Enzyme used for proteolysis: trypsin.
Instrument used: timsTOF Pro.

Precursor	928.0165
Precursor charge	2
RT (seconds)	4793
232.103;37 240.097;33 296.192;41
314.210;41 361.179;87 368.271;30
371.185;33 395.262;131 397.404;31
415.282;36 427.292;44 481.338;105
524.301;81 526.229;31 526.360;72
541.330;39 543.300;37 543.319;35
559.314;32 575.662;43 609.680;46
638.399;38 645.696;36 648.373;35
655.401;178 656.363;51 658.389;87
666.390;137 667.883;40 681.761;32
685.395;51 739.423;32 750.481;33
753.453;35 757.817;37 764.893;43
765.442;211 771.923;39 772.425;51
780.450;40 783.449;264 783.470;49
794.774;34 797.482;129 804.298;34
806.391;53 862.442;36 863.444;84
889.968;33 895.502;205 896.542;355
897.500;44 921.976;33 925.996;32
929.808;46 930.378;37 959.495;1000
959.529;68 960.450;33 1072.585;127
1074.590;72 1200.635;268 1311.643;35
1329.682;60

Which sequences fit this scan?
VLTVLEQIPGM[Oxidation]VVVADR (very high, 99%)

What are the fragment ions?
361.179  y3 +ADR
559.314  y5 +VV
658.389  y6 +V
862.442  y8 +GM[Oxidation]
959.495  y9 +P
1072.585  y10 +I
1200.635  y11 +Q
1329.682  y12 +E
314.210  b3 +VLT
526.360  b5 +VL
655.401  b6 +E
783.470  b7 +Q
896.542  b8 +I
895.502  y9-CH4SO
296.192  b3-H2O
395.262  b4-H2O
765.442  b7-H2O
427.292  internal-LTVL